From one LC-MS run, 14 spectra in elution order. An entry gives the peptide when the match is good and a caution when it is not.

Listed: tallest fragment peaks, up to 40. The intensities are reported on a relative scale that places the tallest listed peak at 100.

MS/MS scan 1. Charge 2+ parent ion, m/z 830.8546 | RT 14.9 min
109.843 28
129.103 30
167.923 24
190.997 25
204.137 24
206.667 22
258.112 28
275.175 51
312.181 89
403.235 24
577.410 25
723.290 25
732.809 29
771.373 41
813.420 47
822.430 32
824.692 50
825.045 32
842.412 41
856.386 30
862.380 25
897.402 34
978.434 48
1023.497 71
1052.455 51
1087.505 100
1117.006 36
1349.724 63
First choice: GGSDQEGGMASM[Oxidation]VYAGK (fairly confident)
Molecular formula: C66H105N19O27S2 | Calculated monoisotopic mass: 1659.6869 Da | Cleavages seen: 5 of 16 | Protein's organism: Acididesulfobacillus acetoxydans
Peak labels:
- y1-H2O, 129.103
- y2, 204.137
- y3, 275.175
- y7, 771.373
- y8, 842.412
- y11, 1087.505

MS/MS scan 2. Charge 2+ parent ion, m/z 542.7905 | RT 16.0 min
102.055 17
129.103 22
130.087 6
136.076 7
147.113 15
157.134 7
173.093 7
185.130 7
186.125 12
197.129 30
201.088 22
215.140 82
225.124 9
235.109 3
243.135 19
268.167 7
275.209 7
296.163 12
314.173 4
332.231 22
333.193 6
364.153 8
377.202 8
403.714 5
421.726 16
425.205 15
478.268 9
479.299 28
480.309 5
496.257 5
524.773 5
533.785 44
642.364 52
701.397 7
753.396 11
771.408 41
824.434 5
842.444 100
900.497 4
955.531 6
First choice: ELAEYFGKK (confident)
Molecular formula: C51H77N11O15 | Calculated monoisotopic mass: 1083.5601 Da | Cleavages seen: 8 of 8 | Protein's organism: Acididesulfobacillus acetoxydans
Peak labels:
- a1, 102.055
- y1-H2O, 129.103
- y1-NH3, 130.087
- immonium Y, 136.076
- y1, 147.113
- internal LA-CO, 157.134
- internal AE-CO, 173.093
- internal LA, 185.130
- internal GK, 186.125
- internal AE, 201.088
- a2, 215.140
- b2-H2O, 225.124
- b2, 243.135
- y2, 275.209
- b3-H2O, 296.163
- b3, 314.173
- y3, 332.231
- internal FGK, 333.193
- internal AEY, 364.153
- y6-H2O^2+, 377.202
- y7^2+, 421.726
- b4-H2O, 425.205
- y8^2+, 478.268
- y4, 479.299
- internal YFGK, 496.257
- prec-H2O^2+, 533.785
- y5, 642.364
- y6-H2O, 753.396
- y6, 771.408
- y7-H2O, 824.434
- y7, 842.444
- y8, 955.531

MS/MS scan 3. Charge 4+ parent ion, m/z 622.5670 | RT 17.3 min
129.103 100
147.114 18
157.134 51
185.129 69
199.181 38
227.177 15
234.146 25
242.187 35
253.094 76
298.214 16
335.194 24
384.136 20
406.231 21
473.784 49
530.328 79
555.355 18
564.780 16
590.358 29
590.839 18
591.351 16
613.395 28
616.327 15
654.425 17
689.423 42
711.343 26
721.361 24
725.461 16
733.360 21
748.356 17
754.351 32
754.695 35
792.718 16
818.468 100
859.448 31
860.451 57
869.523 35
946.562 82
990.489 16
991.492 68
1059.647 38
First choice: LLETNM[Oxidation]EKAPGYGLDKYSQSAR (tentative)
Peak labels:
- a2, 199.181
- b2, 227.177
- y6, 711.343
- y13^2+, 721.361
- y14-NH3^2+, 748.356
- y20^3+, 754.351
Looks chimeric with: AIIKEVALATSK (2+, m/z 622.39): y1 147.114, b2 185.129, y2 234.146, b3 298.214, y3 335.194, y4 406.231, y7 689.423, b7 725.461, y8 818.468, y9 946.562, y10 1059.647

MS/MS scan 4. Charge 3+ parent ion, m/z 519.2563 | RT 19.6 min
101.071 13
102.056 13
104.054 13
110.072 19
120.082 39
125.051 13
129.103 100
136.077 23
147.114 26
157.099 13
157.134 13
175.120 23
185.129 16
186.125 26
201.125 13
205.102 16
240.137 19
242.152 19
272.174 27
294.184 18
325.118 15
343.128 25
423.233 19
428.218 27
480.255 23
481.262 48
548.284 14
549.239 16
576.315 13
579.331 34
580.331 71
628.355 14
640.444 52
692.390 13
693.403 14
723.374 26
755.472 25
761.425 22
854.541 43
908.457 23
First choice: TMSQTVGGAGGSVEKF (fairly confident)
Molecular formula: C65H106N18O24S | Calculated monoisotopic mass: 1554.7348 Da | Cleavages seen: 4 of 15 | Protein's organism: Acididesulfobacillus acetoxydans
Peak labels:
- immonium Q, 101.071
- immonium E, 102.056
- immonium M, 104.054
- immonium F, 120.082
- a2, 205.102
- y2, 294.184
- b5, 549.239
- y7, 723.374
- y10, 908.457

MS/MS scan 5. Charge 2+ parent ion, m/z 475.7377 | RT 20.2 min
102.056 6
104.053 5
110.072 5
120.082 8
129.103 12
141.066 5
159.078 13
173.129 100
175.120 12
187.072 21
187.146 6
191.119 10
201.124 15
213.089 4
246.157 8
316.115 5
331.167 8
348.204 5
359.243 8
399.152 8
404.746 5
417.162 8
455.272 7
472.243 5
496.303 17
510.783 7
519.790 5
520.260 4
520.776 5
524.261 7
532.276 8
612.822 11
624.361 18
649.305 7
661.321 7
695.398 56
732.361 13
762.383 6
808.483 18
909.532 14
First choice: STLEDMVR (fairly confident)
Molecular formula: C38H67N11O15S | Calculated monoisotopic mass: 949.4539 Da | Cleavages seen: 4 of 7
Peak labels:
- immonium E, 102.056
- immonium M, 104.053
- y1, 175.120
- y4, 520.260
- y5, 649.305
- y6, 762.383
Looks chimeric with: SLGEETIAQHLAR (3+, m/z 475.59): b2 201.124, y2 246.157, y5 624.361, y6 695.398, y7 808.483, y8 909.532

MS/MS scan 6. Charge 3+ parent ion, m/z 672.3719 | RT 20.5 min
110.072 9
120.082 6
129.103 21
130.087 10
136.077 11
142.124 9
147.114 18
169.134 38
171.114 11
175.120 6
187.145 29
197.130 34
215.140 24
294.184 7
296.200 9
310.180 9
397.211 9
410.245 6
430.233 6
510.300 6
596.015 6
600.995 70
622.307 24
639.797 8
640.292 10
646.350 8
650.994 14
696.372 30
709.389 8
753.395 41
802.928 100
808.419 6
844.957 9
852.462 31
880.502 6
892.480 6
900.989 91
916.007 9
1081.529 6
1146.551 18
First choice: ITPVVNPVRGGTDGAALSYK (fairly confident)
Molecular formula: C89H147N25O28 | Calculated monoisotopic mass: 2014.0847 Da | Cleavages seen: 10 of 19 | Protein's organism: Acididesulfobacillus acetoxydans
Peak labels:
- y1-H2O, 129.103
- y1-NH3, 130.087
- immonium Y, 136.077
- y1, 147.114
- a2, 187.145
- b2-H2O, 197.130
- b2, 215.140
- b3-H2O, 294.184
- internal PVV, 296.200
- y2, 310.180
- y3, 397.211
- internal PVVN, 410.245
- y4, 510.300
- y18^3+, 600.995
- y14^2+, 696.372
- y7, 709.389
- y15^2+, 753.395
- y16^2+, 802.928
- b18-NH3^2+, 844.957
- y17^2+, 852.462
- y18-NH3^2+, 892.480
- y18^2+, 900.989

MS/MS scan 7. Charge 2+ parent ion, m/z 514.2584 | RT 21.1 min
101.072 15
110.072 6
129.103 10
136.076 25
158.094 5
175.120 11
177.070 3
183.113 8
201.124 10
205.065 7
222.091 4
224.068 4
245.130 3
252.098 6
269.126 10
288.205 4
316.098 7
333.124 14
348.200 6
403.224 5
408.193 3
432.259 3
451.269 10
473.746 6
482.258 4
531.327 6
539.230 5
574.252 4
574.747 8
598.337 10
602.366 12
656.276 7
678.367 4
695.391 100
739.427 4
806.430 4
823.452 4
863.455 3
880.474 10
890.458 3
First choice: M[Oxidation]GQPFYLR (confident)
Molecular formula: C47H70N12O12S | Calculated monoisotopic mass: 1026.4957 Da | Cleavages seen: 7 of 7 | Protein's organism: Acididesulfobacillus acetoxydans
Peak labels:
- immonium Q, 101.072
- immonium Y, 136.076
- y1-NH3, 158.094
- y1, 175.120
- a2, 177.070
- b2, 205.065
- internal PF, 245.130
- b3-CH4SO, 269.126
- y2, 288.205
- b3-NH3, 316.098
- b3, 333.124
- y5^2+, 348.200
- internal PFY, 408.193
- y3, 451.269
- prec-CH4SO^2+, 482.258
- y4, 598.337
- y5-NH3, 678.367
- y5, 695.391
- y6-NH3, 806.430
- y6, 823.452
- y7, 880.474

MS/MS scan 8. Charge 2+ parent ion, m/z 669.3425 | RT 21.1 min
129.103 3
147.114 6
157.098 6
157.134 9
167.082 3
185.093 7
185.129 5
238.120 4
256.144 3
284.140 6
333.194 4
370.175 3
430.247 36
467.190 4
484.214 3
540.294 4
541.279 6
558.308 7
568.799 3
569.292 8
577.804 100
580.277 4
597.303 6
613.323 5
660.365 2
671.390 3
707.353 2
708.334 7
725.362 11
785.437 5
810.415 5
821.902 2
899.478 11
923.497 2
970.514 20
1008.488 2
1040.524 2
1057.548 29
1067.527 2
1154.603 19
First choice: VGEEISSQLGYR (fairly confident)
Molecular formula: C57H92N16O21 | Calculated monoisotopic mass: 1336.6623 Da | Cleavages seen: 3 of 11 | Protein's organism: Acididesulfobacillus acetoxydans
Peak labels:
- a2, 129.103
- b2, 157.098
- y7, 810.415
- y8, 923.497
Looks chimeric with: LAPSANNIQPWK (2+, m/z 669.87): y1 147.114, b2 185.129, y2 333.194, y3 430.247, y4 558.308, y5 671.390, y7 899.478, y8 970.514, y9 1057.548, y10 1154.603

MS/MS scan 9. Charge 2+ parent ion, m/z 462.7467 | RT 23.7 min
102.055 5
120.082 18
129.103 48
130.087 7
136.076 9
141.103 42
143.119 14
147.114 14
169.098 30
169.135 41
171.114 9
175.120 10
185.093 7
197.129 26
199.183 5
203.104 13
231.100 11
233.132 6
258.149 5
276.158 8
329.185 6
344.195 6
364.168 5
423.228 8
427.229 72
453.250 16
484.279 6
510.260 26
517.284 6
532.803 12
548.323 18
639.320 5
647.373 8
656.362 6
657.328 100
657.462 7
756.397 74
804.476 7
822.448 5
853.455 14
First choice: APVFSFEK (confident)
Molecular formula: C45H65N9O12 | Calculated monoisotopic mass: 923.4753 Da | Cleavages seen: 7 of 7 | Protein's organism: Acididesulfobacillus acetoxydans
Peak labels:
- immonium E, 102.055
- immonium F, 120.082
- y1-H2O, 129.103
- y1-NH3, 130.087
- a2, 141.103
- y1, 147.114
- b2, 169.098
- internal PV-CO, 169.135
- internal PV, 197.129
- y2-H2O, 258.149
- y2, 276.158
- y3, 423.228
- y7^2+, 427.229
- y4, 510.260
- y5-H2O, 639.320
- y5, 657.328
- y6, 756.397
- y7, 853.455

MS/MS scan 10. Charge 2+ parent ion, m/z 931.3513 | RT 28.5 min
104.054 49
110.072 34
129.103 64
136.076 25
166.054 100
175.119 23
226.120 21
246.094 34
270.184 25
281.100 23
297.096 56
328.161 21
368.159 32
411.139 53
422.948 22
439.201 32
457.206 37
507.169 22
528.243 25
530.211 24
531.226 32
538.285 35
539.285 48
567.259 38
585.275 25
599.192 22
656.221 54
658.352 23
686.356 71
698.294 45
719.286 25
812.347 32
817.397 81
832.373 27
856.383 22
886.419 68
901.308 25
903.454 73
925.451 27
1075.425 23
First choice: EAAGGAAGMGGMGGMGGMGGMM[Oxidation] (fairly confident)
Molecular formula: C69H116N22O26S6 | Calculated monoisotopic mass: 1860.6755 Da | Cleavages seen: 8 of 21 | Protein's organism: Acididesulfobacillus acetoxydans
Peak labels:
- immonium M, 104.054
- y1, 166.054
- y2, 297.096
- b5-H2O, 368.159
- y4, 411.139
- b6-H2O, 439.201
- b6, 457.206
- b7, 528.243
- b8-H2O, 567.259
- y7, 656.221
- b9-H2O, 698.294
- b11-H2O, 812.347
- y10, 901.308
- b14, 1075.425

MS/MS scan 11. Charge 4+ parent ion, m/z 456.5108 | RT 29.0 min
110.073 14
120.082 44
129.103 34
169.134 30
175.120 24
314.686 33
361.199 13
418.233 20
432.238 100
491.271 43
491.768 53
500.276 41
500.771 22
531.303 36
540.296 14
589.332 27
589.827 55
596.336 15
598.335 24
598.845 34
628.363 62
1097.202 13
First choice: QFKPITHFPVPVAWR (fairly confident)
Molecular formula: C90H131N23O18 | Calculated monoisotopic mass: 1822.0042 Da | Cleavages seen: 6 of 14 | Protein's organism: Acididesulfobacillus acetoxydans
Peak labels:
- immonium H, 110.073
- immonium F, 120.082
- y1, 175.120
- y5^2+, 314.686
- y2, 361.199
- b7-NH3^2+, 418.233
- y3, 432.238
- b8-H2O^2+, 491.271
- b8-NH3^2+, 491.768
- b8^2+, 500.276
- y4, 531.303
- b9-NH3^2+, 540.296
- b10-H2O^2+, 589.332
- b10-NH3^2+, 589.827
- y10-H2O^2+, 596.336
- b10^2+, 598.335
- y5, 628.363

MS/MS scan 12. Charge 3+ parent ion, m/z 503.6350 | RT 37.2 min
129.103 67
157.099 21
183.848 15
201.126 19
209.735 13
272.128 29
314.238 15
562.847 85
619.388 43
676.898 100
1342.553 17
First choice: GVDLPVIIEELRR (fairly confident)
Molecular formula: C67H117N19O20 | Calculated monoisotopic mass: 1507.8722 Da | Cleavages seen: 3 of 12 | Protein's organism: Acididesulfobacillus acetoxydans
Peak labels:
- a2, 129.103
- b2, 157.099
- b3, 272.128
- y9^2+, 562.847
- y10^2+, 619.388
- y11^2+, 676.898

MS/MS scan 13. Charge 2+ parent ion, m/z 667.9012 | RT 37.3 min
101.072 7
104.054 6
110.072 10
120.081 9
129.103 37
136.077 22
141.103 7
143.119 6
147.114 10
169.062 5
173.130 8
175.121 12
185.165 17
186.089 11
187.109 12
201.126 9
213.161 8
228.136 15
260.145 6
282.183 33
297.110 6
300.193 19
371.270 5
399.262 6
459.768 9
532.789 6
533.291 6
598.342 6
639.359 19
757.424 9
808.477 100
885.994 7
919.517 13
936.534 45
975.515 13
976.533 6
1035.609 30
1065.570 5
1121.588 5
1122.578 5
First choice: VSIVQPIYLFR (confident)
Molecular formula: C65H103N15O15 | Calculated monoisotopic mass: 1333.7758 Da | Cleavages seen: 6 of 10 | Protein's organism: Acididesulfobacillus acetoxydans
Peak labels:
- immonium Q, 101.072
- immonium F, 120.081
- immonium Y, 136.077
- internal SI-CO, 173.130
- y1, 175.121
- internal IV-CO, 185.165
- b2, 187.109
- internal SI, 201.126
- internal IV, 213.161
- internal VQ, 228.136
- b3-H2O, 282.183
- b3, 300.193
- a4, 371.270
- b4, 399.262
- y4, 598.342
- y6, 808.477
- y7-NH3, 919.517
- y7, 936.534
- y8, 1035.609

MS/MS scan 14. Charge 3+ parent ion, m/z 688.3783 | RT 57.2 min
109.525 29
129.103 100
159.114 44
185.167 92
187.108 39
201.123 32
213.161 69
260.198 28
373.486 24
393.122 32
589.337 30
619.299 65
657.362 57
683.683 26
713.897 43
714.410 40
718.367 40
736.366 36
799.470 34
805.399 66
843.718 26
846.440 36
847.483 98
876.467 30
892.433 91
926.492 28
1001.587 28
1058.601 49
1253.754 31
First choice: VLVEKFDIGGISSVEDDLK (fairly confident)
Molecular formula: C92H151N21O32 | Calculated monoisotopic mass: 2062.0834 Da | Cleavages seen: 8 of 18 | Protein's organism: Acididesulfobacillus acetoxydans
Peak labels:
- y1-H2O, 129.103
- internal SV-CO, 159.114
- a2, 185.167
- internal SV, 187.108
- internal IS, 201.123
- b2, 213.161
- y2, 260.198
- y5, 619.299
- y6, 718.367
- y7, 805.399
- y8, 892.433
- b9, 1001.587
- b10, 1058.601

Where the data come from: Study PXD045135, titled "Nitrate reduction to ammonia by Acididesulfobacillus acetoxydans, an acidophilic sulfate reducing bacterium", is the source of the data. Taxon: Acididesulfobacillus acetoxydans. Acididesulfobacillus acetoxydans, an acidophilic sulfate reducer, was grown with nitrate or sulfate as electron acceptor to find enzymes of dissimilatory nitrate reduction to ammonium. Comparative proteomics of four biological replicates per condition was performed. The proteins had been digested by trypsin. Instrument: Orbitrap Exploris 480, HCD.